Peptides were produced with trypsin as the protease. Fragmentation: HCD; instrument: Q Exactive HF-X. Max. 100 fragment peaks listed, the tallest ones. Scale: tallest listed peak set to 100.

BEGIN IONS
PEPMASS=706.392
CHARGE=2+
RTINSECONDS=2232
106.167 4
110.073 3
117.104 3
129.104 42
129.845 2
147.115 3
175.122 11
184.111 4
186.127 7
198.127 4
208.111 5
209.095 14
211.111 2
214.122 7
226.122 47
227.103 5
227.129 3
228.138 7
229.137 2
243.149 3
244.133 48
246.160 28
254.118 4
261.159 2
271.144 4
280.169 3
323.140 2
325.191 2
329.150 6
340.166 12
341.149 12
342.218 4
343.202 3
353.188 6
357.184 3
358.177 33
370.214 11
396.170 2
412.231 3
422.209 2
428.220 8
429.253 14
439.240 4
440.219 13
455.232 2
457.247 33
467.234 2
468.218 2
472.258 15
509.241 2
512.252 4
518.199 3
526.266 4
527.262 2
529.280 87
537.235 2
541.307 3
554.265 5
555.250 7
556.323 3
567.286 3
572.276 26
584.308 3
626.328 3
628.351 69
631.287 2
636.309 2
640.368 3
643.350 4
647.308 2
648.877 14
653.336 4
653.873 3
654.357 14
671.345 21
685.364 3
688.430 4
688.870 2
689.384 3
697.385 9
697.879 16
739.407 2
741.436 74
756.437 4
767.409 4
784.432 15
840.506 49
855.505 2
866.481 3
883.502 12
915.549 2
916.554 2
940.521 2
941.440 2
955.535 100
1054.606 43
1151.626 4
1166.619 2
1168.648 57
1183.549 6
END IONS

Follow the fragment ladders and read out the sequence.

The 2+ precursor ion, m/z 706.392, has neutral mass 1410.769 Da.

y series read C-terminus first; origin at water plus a proton (19.018):
y1 175.122: +156.104 = R
y2 246.160: +71.038 = A
y4 472.258: +226.098 = maybe E + P; order not shown
y5 529.280: +57.022 = G
y6 628.351: +99.071 = V
y7 741.436: +113.085 = L/I
y8 840.506: +99.070 = V
y9 955.535: +115.029 = D
y10 1054.606: +99.071 = V
y11 1168.648: +114.042 = N
Whole peptide (MH+) minus the last y ion: 243.13 = maybe D + K, or R + S; order not shown

Here is the b series, read from the N-terminus and starting from a proton (1.007):
b2 244.133: +243.126 = maybe D + K, or R + S; order not shown
b3 358.177: +114.044 = N
b4 457.247: +99.070 = V
b5 572.276: +115.029 = D
b6 671.345: +99.069 = V
b7 784.432: +113.087 = L/I
b8 883.502: +99.070 = V
b9 940.521: +57.019 = G
b11 1166.619: +226.098 = maybe E + P; order not shown
The gap from the last b ion to the whole peptide (MH+, less water) is 227.15, which corresponds to maybe A + R, or K + V; order not shown

From these steps alone: [243.126]NVDVLVG[226.098]AR. Read L as L or I.

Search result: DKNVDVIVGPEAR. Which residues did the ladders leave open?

243.126: DK, 243.122 by calculation
226.098: PE, 226.095 by calculation
Peptide mass: 1410.747 Da (calculated).

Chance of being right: 99%
What each peak is: 955.535 (y(9)+), 529.280 (y(5)+), 741.436 (y(7)+), 628.351 (y(6)+), 1168.648 (y(11)+), 840.506 (y(8)+), 244.133 (b(2)+), 226.122 (b(2)-H2O+), 1054.606 (y(10)+), 358.177 (b(3)+), 457.247 (b(4)+), 246.160 (y(2)+), 572.276 (b(5)+), 671.345 (b(6)+), 697.879 (precursor-NH3++), 784.432 (b(7)+), 472.258 (y(4)+), 429.253 (a(4)+), 648.877 (y(12)++), 440.219 (b(4)-NH3+), 883.502 (b(8)+), 341.149 (b(3)-NH3+), 340.166 (b(3)-H2O+), 175.122 (y(1)+), 697.385 (precursor-H2O++), 428.220 (int(NVDV)), 214.122 (int(NV)), 555.250 (b(5)-NH3+), 186.127 (int(NV-CO)), 329.150 (int(NVD)), 227.103 (b(2)-NH3+), 554.265 (b(5)-H2O+), 512.252 (y(5)-NH3+), 643.350 (a(6)+), 342.218 (int(KNV)), 439.240 (b(4)-H2O+), 756.437 (a(7)+), 767.409 (b(7)-NH3+), 653.336 (b(6)-H2O+), 1151.626 (y(11)-NH3+), 243.149 (int(KN)), 866.481 (b(8)-NH3+), 640.368 (y(12)-NH3++), 940.521 (b(9)+), 1166.619 (b(11)+), 455.232 (y(4)-NH3+), 855.505 (a(8)+)